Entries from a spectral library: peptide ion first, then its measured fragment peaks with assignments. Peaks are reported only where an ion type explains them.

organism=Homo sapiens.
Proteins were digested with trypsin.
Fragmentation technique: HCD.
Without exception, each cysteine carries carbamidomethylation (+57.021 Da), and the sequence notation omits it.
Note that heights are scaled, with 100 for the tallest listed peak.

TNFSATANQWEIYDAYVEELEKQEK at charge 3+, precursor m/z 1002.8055
• mz = 120.081, h = 24, label = imm. F
• mz = 129.102, h = 7, label = y1-H2O
• mz = 136.076, h = 12, label = imm. Y
• mz = 147.113, h = 7, label = y1
• mz = 159.091, h = 8, label = imm. W
• mz = 188.103, h = 6, label = a2
• mz = 199.071, h = 6, label = b2-NH3
• mz = 216.098, h = 100, label = b2
• mz = 235.107, h = 6, label = int FS
• mz = 243.109, h = 10, label = int NQ
• mz = 363.166, h = 20, label = b3
• mz = 404.213, h = 7, label = y3
• mz = 503.224, h = 7, label = b5-H2O
• mz = 532.310, h = 14, label = y4
• mz = 558.232, h = 6, label = int NQWE
• mz = 661.352, h = 11, label = y5
• mz = 774.439, h = 9, label = y6
• mz = 903.478, h = 9, label = y7
• mz = 943.456, h = 7, label = y15²⁺
• mz = 1032.521, h = 17, label = y8
• mz = 1036.506, h = 15, label = y16²⁺
• mz = 1092.017, h = 6, label = y17-NH3²⁺
• mz = 1131.587, h = 14, label = y9
• mz = 1157.553, h = 11, label = y18²⁺
• mz = 1193.075, h = 7, label = y19²⁺
• mz = 1243.600, h = 8, label = y20²⁺
• mz = 1279.112, h = 6, label = y21²⁺
• mz = 1294.649, h = 12, label = y10
• mz = 1322.626, h = 6, label = y22²⁺
• mz = 1365.688, h = 14, label = y11
• mz = 1480.716, h = 11, label = y12
• mz = 1643.781, h = 16, label = y13
• mz = 1756.857, h = 7, label = y14
Confidence in the match: 99%

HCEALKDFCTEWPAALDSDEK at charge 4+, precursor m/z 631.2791
• mz = 102.055, h = 13, label = imm. E
• mz = 110.072, h = 67, label = imm. H
• mz = 120.081, h = 34, label = imm. F
• mz = 129.103, h = 54, label = y1-H2O
• mz = 130.087, h = 13, label = y1-NH3
• mz = 133.043, h = 8, label = imm. C(cam)
• mz = 141.102, h = 13, label = int PA-CO
• mz = 147.113, h = 23, label = y1
• mz = 157.134, h = 28, label = int AL-CO
• mz = 159.092, h = 100, label = imm. W
• mz = 169.097, h = 18, label = int PA
• mz = 185.129, h = 18, label = int AL
• mz = 187.087, h = 11, label = y3-H2O²⁺
• mz = 240.135, h = 18, label = int PAA
• mz = 258.145, h = 19, label = y2-H2O
• mz = 276.156, h = 18, label = y2
• mz = 298.097, h = 15, label = b2
• mz = 473.230, h = 28, label = y9²⁺
• mz = 478.215, h = 20, label = y4
• mz = 498.178, h = 12, label = b4
• mz = 593.242, h = 38, label = y5
• mz = 611.261, h = 29, label = b5
• mz = 696.288, h = 23, label = b11²⁺
• mz = 706.326, h = 32, label = y6
• mz = 777.362, h = 52, label = y7
• mz = 789.330, h = 18, label = b12²⁺
• mz = 945.454, h = 43, label = y9
Confidence in the match: 99%